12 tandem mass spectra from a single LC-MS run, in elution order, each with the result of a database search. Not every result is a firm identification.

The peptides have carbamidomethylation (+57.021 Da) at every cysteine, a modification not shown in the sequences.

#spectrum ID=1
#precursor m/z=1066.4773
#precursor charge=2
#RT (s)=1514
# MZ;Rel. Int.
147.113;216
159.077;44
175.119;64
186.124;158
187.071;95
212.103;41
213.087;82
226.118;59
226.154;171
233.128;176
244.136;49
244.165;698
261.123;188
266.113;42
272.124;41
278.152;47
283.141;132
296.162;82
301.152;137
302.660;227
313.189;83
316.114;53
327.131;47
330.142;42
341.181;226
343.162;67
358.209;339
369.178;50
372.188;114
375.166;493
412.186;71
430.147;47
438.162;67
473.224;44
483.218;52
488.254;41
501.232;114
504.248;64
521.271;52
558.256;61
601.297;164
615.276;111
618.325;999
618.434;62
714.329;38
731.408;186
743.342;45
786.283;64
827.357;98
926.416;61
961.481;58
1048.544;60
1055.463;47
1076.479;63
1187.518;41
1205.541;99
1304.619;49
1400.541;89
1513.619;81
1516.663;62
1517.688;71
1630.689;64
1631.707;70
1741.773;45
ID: GKDAEGGPDVEDDDIPYNPK picked at isotope +1
ID confidence: confident, 99%
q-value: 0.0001 | Measured neutral mass: 2130.940 Da (M+1 peak)
Fragment ions: y1+ at 147.11, y2+ at 244.17, y3+ at 358.21, y4+ at 521.27, y5+ at 618.33, y6+ at 731.41, y8+ at 961.48, y9+ at 1076.48, y10+ at 1205.54, y11+ at 1304.62, y13+ at 1516.66, b2+ at 186.12, b3+ at 301.15, b4+ at 372.19, b5+ at 501.23, b6+ at 558.26, b7+ at 615.28, b9+ at 827.36, b10+ at 926.42, b11+ at 1055.46, b14+ at 1400.54, b15+ at 1513.62, y2-H2O+ at 226.15, y3-NH3+ at 341.18, y4-NH3+ at 504.25, y5-NH3+ at 601.30, y10-H2O+ at 1187.52, y16-H2O+ at 1741.77, b3-H2O+ at 283.14, b5-H2O+ at 483.22, int. DA-CO at 159.08, int. DA at 187.07, int. NP at 212.10, int. PD at 213.09, int. PY-CO at 233.13, int. PY at 261.12, int. DAE at 316.11, int. GGPD at 327.13, int. GPDV at 369.18, int. PYN at 375.17

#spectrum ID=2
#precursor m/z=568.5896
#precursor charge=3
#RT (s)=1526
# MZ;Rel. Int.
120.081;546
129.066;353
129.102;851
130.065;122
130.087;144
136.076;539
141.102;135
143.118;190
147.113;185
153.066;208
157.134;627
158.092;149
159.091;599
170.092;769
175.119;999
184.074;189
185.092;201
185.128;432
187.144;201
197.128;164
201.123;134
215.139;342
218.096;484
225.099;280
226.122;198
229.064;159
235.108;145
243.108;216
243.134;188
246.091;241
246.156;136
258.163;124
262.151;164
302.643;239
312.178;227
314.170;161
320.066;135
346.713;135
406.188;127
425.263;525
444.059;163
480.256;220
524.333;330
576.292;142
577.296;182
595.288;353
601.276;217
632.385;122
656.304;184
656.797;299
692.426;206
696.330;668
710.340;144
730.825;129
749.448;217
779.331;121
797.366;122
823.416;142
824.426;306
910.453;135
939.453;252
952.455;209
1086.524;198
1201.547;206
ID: GANMQDFDKESSFAR picked at isotope +1
ID confidence: confident, 99%
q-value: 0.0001 | Measured neutral mass: 1702.747 Da (M+1 peak)
Fragment ions: y1+ at 175.12, y2+ at 246.16, y4+ at 480.26, y6+ at 696.33, y7+ at 824.43, y8+ at 939.45, y9+ at 1086.52, y10+ at 1201.55, y10++ at 601.28, y12++ at 730.83, b2+ at 129.07, b3+ at 243.11, y1-NH3+ at 158.09, y11-H2O++ at 656.30, y11-NH3++ at 656.80, y13-NH3++ at 779.33, b3-H2O+ at 225.10, Imm-F at 120.08

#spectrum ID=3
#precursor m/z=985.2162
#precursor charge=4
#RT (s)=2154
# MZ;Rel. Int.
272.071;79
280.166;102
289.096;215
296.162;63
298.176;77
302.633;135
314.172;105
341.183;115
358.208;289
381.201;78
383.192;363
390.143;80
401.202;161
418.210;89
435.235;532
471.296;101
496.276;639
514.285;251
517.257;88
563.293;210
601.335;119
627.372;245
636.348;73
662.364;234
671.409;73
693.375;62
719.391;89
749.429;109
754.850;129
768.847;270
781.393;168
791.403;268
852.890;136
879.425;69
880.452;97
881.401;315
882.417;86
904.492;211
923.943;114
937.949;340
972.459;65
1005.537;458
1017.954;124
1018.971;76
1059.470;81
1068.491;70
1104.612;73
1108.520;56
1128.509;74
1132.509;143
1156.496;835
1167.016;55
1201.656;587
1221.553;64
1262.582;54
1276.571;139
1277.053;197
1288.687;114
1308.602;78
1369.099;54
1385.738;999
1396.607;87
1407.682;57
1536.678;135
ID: CSLRPGCTSHPPWPAGICTQCQPSPVTLEVQPYR picked at isotope +1
ID confidence: fairly confident, 95%
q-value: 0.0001 | Measured neutral mass: 3936.836 Da (M+1 peak)
Fragment ions: y3+ at 435.24, y4+ at 563.29, y5+ at 662.36, y6+ at 791.40, y7+ at 904.49, y8+ at 1005.54, y9+ at 1104.61, y10+ at 1201.66, y10++ at 601.34, y11+ at 1288.69, y12+ at 1385.74, y12++ at 693.38, y29+++ at 1108.52, b4+ at 517.26, b10+ at 1156.50, b13+ at 1536.68, b13++ at 768.85, b15++ at 852.89, b16++ at 881.40, b17++ at 937.95, b18++ at 1017.95, b19++ at 1068.49, b20++ at 1132.51, b22++ at 1276.57, y3-NH3+ at 418.21, b19-H2O++ at 1059.47, a10+ at 1128.51, int. PVT-H2O at 280.17, int. QC at 289.10, int. PVT at 298.18, int. CTQ at 390.14

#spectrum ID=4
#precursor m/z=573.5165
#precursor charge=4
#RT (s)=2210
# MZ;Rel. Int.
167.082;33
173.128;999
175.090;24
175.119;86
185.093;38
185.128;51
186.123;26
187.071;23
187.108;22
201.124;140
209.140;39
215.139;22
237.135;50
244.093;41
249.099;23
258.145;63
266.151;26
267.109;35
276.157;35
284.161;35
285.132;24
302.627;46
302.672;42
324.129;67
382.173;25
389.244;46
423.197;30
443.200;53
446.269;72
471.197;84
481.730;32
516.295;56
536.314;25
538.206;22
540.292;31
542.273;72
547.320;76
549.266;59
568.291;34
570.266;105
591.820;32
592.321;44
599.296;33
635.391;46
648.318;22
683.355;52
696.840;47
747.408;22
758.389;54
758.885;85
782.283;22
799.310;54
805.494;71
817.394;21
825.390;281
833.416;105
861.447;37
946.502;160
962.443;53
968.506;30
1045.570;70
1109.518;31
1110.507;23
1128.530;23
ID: GNHDNFNVPSVFHPENYFR picked at isotope +1
ID confidence: confident, 99%
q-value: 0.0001 | Measured neutral mass: 2290.037 Da (M+1 peak)
Fragment ions: y1+ at 175.12, y4+ at 599.30, y6+ at 825.39, y7+ at 962.44, y7++ at 481.73, y8+ at 1109.52, y10++ at 648.32, y11++ at 696.84, b5+ at 538.21, b7+ at 799.31, b7-NH3+ at 782.28

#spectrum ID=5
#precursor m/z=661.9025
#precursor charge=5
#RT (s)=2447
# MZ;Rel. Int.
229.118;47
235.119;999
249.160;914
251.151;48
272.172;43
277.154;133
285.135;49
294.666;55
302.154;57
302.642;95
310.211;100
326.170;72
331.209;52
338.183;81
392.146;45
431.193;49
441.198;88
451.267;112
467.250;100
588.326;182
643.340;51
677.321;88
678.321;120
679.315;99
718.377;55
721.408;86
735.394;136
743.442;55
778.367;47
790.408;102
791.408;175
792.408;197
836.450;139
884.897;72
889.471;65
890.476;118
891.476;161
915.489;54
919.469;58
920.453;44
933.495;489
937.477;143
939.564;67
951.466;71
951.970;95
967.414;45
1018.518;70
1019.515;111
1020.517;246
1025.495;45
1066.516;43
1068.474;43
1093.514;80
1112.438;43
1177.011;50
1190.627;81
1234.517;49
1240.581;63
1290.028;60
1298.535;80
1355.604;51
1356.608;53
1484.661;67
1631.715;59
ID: YLPHPVEDSEGFYHFEDFCPTFHLYR picked at isotope +3
ID confidence: confident, 99%
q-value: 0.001 | Measured neutral mass: 3304.476 Da (M+3 peak)
Fragment ions: y2+ at 338.18, y3+ at 451.27, y4+ at 588.33, y4++ at 294.67, y5+ at 735.39, y6+ at 836.45, y7+ at 933.50, y7++ at 467.25, y8+ at 1093.51, y9+ at 1240.58, y10+ at 1355.60, y10++ at 678.32, y11+ at 1484.66, y12+ at 1631.72, y13++ at 884.90, y16++ at 1068.47, y20++ at 1298.54, b2+ at 277.15, b8+ at 951.47, y5-NH3+ at 718.38, y7-H2O+ at 915.49, y20-NH3++ at 1290.03, b12-H2O++ at 677.32, a2+ at 249.16, int. VE at 229.12, int. PH at 235.12, int. HL at 251.15, int. HF at 285.14, int. PVE at 326.17, int. FED at 392.15, int. PVED at 441.20, y10+ iso1 at 1356.61

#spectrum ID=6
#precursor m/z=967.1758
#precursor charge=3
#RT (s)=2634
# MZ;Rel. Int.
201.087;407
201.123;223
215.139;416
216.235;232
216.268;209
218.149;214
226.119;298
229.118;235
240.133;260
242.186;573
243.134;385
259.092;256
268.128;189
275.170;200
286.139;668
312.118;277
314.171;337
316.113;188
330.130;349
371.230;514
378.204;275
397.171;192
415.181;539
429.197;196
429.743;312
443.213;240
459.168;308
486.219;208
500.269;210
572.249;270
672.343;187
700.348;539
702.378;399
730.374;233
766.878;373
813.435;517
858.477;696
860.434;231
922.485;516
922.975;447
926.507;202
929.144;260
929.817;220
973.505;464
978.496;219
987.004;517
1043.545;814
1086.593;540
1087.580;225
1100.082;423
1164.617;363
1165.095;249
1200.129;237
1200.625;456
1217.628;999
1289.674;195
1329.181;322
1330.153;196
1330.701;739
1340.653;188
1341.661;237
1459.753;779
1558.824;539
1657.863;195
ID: IKEEAEIIEGEVVEIMIDRPATGTGAK picked at isotope +1
ID confidence: confident, 99%
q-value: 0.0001 | Measured neutral mass: 2898.506 Da (M+1 peak)
Fragment ions: y2+ at 218.15, y3+ at 275.17, y8+ at 702.38, y9+ at 858.48, y9++ at 429.74, y10+ at 973.51, y11+ at 1086.59, y12+ at 1217.63, y13+ at 1330.70, y14+ at 1459.75, y14++ at 730.37, y15+ at 1558.82, y18++ at 922.49, y19++ at 987.00, y20++ at 1043.55, y21++ at 1100.08, y22++ at 1164.62, y23++ at 1200.13, y25++ at 1329.18, y26+++ at 929.14, b2+ at 242.19, b3+ at 371.23, b4+ at 500.27, b6+ at 700.35, b7+ at 813.44, b8+ at 926.51, y2-NH3+ at 201.12, y19-NH3++ at 978.50, int. EA at 201.09, int. EI-CO at 215.14, int. EV at 229.12, int. EI at 243.13, int. EE at 259.09, int. GEV-H2O at 268.13, int. GEV at 286.14, int. EEA-H2O at 312.12, int. AEI at 314.17, int. EGE at 316.11, int. EEA at 330.13, int. EGEV at 415.18, int. IEGE at 429.20, int. EAEI at 443.21, int. EEAE at 459.17, y23++ iso1 at 1200.63

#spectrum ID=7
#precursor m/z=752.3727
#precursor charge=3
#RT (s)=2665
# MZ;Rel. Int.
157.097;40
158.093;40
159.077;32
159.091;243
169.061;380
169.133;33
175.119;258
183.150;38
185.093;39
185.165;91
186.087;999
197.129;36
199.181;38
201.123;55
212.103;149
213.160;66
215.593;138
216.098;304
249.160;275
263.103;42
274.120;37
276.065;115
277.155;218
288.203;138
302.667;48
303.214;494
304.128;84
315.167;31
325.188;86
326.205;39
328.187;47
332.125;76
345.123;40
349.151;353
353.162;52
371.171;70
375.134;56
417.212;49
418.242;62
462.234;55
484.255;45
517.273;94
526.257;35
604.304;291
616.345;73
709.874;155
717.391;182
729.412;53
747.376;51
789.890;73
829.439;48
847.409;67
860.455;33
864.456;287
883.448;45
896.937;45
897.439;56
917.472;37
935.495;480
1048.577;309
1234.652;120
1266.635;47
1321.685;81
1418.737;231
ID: GQYLVDCPSWLAFLGEDKR picked at isotope +1
ID confidence: confident, 99%
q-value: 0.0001 | Measured neutral mass: 2254.096 Da (M+1 peak)
Fragment ions: y1+ at 175.12, y2+ at 303.21, y3+ at 418.24, y5+ at 604.30, y6+ at 717.39, y7+ at 864.46, y8+ at 935.50, y9+ at 1048.58, y10+ at 1234.65, y11+ at 1321.69, y12+ at 1418.74, y12++ at 709.87, y13++ at 789.89, y14++ at 847.41, y15++ at 896.94, b2+ at 186.09, b3+ at 349.15, b4+ at 462.23, b2-NH3+ at 169.06, b3-NH3+ at 332.13, a2+ at 158.09, int. PS-CO at 157.10, int. PS at 185.09, int. LV-CO at 185.17, int. LV at 213.16, int. YL-CO at 249.16, int. SW at 274.12, int. DC at 276.07, int. YL at 277.16, int. LVD at 328.19, int. CPS at 345.12, int. PSW-H2O at 353.16, int. PSW at 371.17, int. VDC at 375.13, int. PSWL at 484.26, Imm-W at 159.09, y15++ iso1 at 897.44

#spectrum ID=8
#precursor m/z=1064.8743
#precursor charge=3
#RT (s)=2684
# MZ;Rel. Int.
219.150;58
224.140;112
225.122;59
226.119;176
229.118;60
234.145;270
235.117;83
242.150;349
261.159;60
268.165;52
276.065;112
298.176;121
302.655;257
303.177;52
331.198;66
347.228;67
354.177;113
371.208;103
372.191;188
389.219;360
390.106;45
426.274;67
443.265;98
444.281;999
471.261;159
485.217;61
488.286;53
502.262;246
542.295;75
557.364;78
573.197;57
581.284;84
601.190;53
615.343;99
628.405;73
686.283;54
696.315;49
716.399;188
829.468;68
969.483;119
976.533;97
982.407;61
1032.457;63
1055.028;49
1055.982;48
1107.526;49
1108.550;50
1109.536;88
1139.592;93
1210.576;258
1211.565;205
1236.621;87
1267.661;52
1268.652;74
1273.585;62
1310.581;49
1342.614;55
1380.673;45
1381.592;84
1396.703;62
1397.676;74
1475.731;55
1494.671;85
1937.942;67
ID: QLFVAYTFNGLPHEVCTEESAGLAIPLSK picked at isotope +1
ID confidence: leaning, 80%
Alternatives: QLFVAYTFN[+0.9840]GLPHEVCTEESAGLAIPLSK, doubtful, 10%
Deamidation and a 13C precursor both add about 1 Da.
Measured neutral mass: 3191.601 Da (M+1 peak)
Fragment ions under the best match: y2+ at 234.15, y3+ at 347.23, y4+ at 444.28, y5+ at 557.36, y6+ at 628.41, y14+ at 1475.73, y18++ at 969.48, b2+ at 242.15, b3+ at 389.22, b4+ at 488.29, y4-H2O+ at 426.27, b2-H2O+ at 224.14, b2-NH3+ at 225.12, b3-H2O+ at 371.21, b3-NH3+ at 372.19, b4-NH3+ at 471.26, b5-NH3+ at 542.30, int. EV at 229.12, int. PH at 235.12, int. LF at 261.16, int. GLP at 268.17, int. PLS at 298.18

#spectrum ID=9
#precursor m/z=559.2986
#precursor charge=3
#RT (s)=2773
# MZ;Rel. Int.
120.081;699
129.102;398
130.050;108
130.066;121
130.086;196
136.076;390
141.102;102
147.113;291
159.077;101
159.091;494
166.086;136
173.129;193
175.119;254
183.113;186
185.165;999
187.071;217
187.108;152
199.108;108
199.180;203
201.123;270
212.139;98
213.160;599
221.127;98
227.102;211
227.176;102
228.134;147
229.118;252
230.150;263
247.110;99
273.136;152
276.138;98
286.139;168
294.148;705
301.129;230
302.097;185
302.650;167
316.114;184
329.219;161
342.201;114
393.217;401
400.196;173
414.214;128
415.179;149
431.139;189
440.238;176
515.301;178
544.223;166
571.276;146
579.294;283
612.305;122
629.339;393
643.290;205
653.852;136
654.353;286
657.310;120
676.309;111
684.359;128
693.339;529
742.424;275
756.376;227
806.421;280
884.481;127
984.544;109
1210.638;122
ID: VLLDGEELLNWVM[+15.9949]K picked at isotope +1
ID confidence: confident, 99%
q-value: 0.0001 | Measured neutral mass: 1674.874 Da (M+1 peak)
Fragment ions: y1+ at 147.11, y2+ at 294.15, y3+ at 393.22, y4+ at 579.29, y5+ at 693.34, y6+ at 806.42, b2+ at 213.16, b7+ at 756.38, y1-H2O+ at 129.10, y1-NH3+ at 130.09, y2-CH4SO+ at 230.15, y2-H2O+ at 276.14, y3-CH4SO+ at 329.22, y5-CH4SO+ at 629.34, y5-NH3+ at 676.31, y6-CH4SO+ at 742.42, y8-CH4SO+ at 984.54, a2+ at 185.17, int. LDG at 286.14, int. DGE at 302.10, int. GEE at 316.11, int. LLD at 342.20, int. NWV at 400.20, int. LNW at 414.21, int. LDGE at 415.18, int. DGEE at 431.14, Imm-W at 159.09

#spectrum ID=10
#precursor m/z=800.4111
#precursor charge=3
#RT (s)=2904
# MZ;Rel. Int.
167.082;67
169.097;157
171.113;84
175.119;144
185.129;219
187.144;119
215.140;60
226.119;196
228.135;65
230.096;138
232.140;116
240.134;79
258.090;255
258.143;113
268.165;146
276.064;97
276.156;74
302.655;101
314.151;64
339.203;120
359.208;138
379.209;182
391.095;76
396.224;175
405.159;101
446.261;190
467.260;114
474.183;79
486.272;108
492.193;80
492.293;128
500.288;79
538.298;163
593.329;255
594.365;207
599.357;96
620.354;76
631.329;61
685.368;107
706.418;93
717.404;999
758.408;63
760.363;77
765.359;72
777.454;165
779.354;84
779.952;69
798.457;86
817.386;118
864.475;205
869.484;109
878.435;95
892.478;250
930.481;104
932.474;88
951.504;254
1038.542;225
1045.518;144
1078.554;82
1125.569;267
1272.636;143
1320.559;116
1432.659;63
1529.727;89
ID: IAFPAVQAAPCFSSSFPQIFGR picked at isotope +1
ID confidence: fairly confident, 90%
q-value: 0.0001 | Measured neutral mass: 2398.211 Da (M+1 peak)
Fragment ions: y1+ at 175.12, y2+ at 232.14, y3+ at 379.21, y4+ at 492.29, y5+ at 620.35, y6+ at 717.40, y6++ at 359.21, y7+ at 864.48, y8+ at 951.50, y9+ at 1038.54, y10+ at 1125.57, y11+ at 1272.64, y12+ at 1432.66, y13+ at 1529.73, y13++ at 765.36, b2+ at 185.13, b5+ at 500.29, b6+ at 599.36, b8+ at 798.46, b9+ at 869.48, int. PA at 169.10, int. AV at 171.11, int. PQ at 226.12, int. VQ at 228.14, int. PC-CO at 230.10, int. AAP at 240.13, int. PC at 258.09, int. PAV at 268.17, int. PQI at 339.20, int. PAVQ at 396.22, int. PCF at 405.16, int. PAVQA at 467.26, int. FPQI at 486.27, int. PCFS at 492.19, int. PAVQAA at 538.30

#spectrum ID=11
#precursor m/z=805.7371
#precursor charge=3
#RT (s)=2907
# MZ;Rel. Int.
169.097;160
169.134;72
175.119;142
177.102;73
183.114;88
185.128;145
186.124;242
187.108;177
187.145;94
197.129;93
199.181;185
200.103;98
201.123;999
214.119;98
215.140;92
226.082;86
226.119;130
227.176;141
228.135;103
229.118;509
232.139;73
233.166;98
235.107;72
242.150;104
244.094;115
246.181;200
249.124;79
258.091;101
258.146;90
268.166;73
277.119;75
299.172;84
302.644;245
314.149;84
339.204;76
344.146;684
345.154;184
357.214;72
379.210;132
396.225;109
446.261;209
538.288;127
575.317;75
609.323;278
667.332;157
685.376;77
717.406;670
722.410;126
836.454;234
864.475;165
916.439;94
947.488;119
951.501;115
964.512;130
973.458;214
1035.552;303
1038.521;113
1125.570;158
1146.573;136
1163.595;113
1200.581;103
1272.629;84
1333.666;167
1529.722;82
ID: DLDVGFENFTLQAQNLYAEVK picked at isotope +1
ID confidence: confident, 98%
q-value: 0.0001 | Measured neutral mass: 2414.189 Da (M+1 peak)
Fragment ions: y2+ at 246.18, y4+ at 446.26, y5+ at 609.32, y6+ at 722.41, y7+ at 836.45, y8+ at 964.51, y9+ at 1035.55, b2+ at 229.12, b3+ at 344.15, y3-H2O+ at 357.21, y8-NH3+ at 947.49, y10-NH3+ at 1146.57, a2+ at 201.12, int. AQN at 314.15

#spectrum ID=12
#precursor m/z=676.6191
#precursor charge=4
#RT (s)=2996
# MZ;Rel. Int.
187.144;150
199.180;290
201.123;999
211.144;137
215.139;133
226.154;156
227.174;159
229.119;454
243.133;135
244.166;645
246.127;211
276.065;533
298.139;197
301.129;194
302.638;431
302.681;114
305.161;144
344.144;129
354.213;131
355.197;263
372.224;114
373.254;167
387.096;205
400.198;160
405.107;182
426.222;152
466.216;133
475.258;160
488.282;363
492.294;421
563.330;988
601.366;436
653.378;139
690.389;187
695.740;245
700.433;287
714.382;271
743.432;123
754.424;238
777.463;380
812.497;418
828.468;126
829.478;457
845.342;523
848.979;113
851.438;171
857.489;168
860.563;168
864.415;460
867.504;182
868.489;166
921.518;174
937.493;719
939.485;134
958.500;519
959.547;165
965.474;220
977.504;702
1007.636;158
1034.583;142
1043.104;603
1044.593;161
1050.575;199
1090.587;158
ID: VEDCLPLVRPILAFLNHNLDQPK picked at isotope +2
ID confidence: fairly confident, 90%
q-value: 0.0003 | Measured neutral mass: 2702.447 Da (M+2 peak)
Fragment ions: y2+ at 244.17, y3+ at 372.22, y6+ at 714.38, y7+ at 851.44, y7++ at 426.22, y8+ at 965.47, y18++ at 1043.10, y18+++ at 695.74, b2+ at 229.12, b3+ at 344.14, y2-H2O+ at 226.15, y3-H2O+ at 354.21, y3-NH3+ at 355.20, y18-NH3++ at 1034.58, a2+ at 201.12, int. EDC-H2O at 387.10, int. EDC at 405.11

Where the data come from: Species of origin: Echinococcus multilocularis. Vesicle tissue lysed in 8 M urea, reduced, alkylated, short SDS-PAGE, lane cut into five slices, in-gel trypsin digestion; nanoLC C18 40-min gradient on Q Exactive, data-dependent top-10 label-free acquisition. Conditions of this sample: material: metacestode vesicle tissue; method: nanoLC C18, Q Exactive, data-dependent label-free. Enzyme used for proteolysis: trypsin. Peptide fragmentation: HCD.